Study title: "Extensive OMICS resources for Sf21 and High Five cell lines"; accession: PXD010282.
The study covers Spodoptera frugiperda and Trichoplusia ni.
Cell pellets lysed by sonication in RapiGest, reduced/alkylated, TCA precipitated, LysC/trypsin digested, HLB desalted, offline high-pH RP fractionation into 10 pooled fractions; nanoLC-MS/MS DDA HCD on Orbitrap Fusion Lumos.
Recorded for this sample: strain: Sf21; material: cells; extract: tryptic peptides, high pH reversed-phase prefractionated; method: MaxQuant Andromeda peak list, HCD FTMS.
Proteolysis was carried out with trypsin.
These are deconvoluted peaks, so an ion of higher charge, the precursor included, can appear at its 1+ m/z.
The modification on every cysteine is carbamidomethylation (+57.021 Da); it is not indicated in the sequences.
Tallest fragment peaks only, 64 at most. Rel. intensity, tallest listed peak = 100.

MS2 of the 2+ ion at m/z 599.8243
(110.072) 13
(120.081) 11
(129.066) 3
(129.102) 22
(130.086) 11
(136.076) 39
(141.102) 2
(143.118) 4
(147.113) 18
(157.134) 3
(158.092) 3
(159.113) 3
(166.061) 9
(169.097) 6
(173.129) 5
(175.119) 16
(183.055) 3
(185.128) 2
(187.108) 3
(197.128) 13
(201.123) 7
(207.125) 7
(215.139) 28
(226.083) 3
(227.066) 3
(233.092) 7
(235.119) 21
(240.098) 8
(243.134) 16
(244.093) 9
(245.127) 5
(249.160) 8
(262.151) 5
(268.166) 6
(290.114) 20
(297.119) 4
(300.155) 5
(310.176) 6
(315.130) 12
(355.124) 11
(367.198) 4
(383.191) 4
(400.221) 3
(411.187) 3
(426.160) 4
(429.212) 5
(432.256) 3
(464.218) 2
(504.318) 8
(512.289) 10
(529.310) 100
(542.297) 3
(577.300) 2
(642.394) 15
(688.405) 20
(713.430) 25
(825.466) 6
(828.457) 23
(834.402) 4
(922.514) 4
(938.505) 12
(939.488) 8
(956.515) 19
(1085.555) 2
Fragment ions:
- y1, 175.119
- y2, 262.151
- y4, 432.256
- y5, 529.310
- y6, 642.394
- y7, 713.430
- y8, 828.457
- y9, 956.515
- y10, 1085.555
- b2, 243.134
- y1-NH3, 158.092
- y2-NH3, 245.127
- y9-H2O, 938.505
- y9-NH3, 939.488
- a2, 215.139
- int(PA-CO), 141.102
- int(AI-CO), 157.134
- int(VS-CO), 159.113
- int(PA), 169.097
- int(AI), 185.128
- int(VS), 187.108
- int(QD), 244.093
- int(PAV), 268.166
- int(DAI), 300.155
- int(QDA), 315.130
Plausible peptides:
1) LEQDAIPAVSR (confidence 99%)
Modifications: none | Elemental formula: C51H87N15O18 | Mass error: -1.1 ppm | Explained intensity: 49% | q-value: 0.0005 | Order not shown by the fragments: A8-V9